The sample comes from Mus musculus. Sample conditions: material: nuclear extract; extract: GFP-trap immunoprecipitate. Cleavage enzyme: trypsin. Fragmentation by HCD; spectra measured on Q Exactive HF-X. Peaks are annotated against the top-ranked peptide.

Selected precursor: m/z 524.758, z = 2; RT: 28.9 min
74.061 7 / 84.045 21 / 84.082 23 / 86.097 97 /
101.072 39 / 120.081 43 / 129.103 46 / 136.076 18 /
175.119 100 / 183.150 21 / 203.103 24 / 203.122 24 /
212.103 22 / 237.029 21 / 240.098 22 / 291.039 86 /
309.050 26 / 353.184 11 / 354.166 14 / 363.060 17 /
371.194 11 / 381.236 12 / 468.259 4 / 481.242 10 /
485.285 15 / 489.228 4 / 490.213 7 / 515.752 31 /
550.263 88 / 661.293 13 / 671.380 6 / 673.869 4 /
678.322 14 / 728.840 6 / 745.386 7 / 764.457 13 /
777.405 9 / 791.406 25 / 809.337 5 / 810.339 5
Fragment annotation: 175.119 y1; 86.097 imm. L/I; 550.263 y4; 101.072 a1; 515.752 p-H2O++; 791.406 y6; 240.098 b2-H2O; 84.045 imm. E-H2O; 136.076 imm. Y; 678.322 y5; 354.166 b3-NH3; 661.293 y5-NH3; 353.184 b3-H2O; 371.194 b3; 481.242 b4-H2O
Sequences that fit: {"QELQPYDR": "confident, 99%"}
Mods: none; Elemental formula: C45H69N13O16; Monoisotopic mass: 1047.4985 Da; Cleavages seen: 4 of 7; Measured neutral mass: 1047.501 Da; Stretches of unproven order: Q1-E2, P5-D7